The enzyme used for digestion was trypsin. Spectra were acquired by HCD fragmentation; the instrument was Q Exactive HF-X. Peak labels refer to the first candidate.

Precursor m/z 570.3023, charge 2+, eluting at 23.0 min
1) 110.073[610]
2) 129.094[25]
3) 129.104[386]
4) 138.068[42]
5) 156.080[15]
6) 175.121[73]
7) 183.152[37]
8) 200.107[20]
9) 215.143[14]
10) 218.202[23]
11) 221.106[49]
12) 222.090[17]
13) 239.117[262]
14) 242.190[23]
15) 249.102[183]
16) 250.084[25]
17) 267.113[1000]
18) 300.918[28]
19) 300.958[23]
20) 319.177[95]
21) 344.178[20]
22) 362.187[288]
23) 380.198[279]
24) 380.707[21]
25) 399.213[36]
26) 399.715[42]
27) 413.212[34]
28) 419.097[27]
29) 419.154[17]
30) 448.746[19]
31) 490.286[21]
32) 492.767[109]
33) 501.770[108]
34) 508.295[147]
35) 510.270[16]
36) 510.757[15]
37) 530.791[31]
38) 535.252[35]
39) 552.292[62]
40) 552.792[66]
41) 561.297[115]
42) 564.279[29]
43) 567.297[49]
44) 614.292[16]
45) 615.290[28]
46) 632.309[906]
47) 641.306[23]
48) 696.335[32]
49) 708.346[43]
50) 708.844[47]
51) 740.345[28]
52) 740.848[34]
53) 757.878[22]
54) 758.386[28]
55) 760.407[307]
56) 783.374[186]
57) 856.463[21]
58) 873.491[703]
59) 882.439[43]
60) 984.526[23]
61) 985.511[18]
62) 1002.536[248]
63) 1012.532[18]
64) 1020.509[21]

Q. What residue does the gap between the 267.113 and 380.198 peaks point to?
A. Gap: 113.085 | Match: leucine or isoleucine (L/I) | Residue mass: 113.084

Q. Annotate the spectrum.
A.
m/z 175.121: y1 +R
m/z 319.177: y3 +GS
m/z 535.252: y5 +SE
m/z 632.309: y6 +P
m/z 760.407: y7 +K
m/z 380.707: y7++
m/z 873.491: y8 +L
m/z 1002.536: y9 +E
m/z 501.770: y9++
m/z 267.113: b2 +HE
m/z 380.198: b3 +L
m/z 508.295: b4 +K
m/z 614.292: y6-H2O
m/z 856.463: y8-NH3
m/z 984.526: y9-H2O
m/z 985.511: y9-NH3
m/z 492.767: y9-H2O++
m/z 249.102: b2-H2O
m/z 362.187: b3-H2O
m/z 490.286: b4-H2O
m/z 239.117: a2
m/z 561.297: p-H2O++
m/z 242.190: LK internal
m/z 110.073: immonium H

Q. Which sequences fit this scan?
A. HELKPSEGSR (almost certain, 99%)